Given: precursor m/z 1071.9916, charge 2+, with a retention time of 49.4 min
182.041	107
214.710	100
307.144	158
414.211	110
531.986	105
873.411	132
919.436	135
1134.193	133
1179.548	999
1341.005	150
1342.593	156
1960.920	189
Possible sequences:
* NGLTTQDAYPYQAVDQAC[Carbamidomethyl]K - tentative
Measured neutral mass: 2141.969 Da
Fragment annotation: 307.144 y2, 919.436 y8, 1179.548 y10, 1342.593 y11

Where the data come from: The sample was obtained from Paramecium tetraurelia. Proteolysis: trypsin. Recorded on timsTOF Pro 2.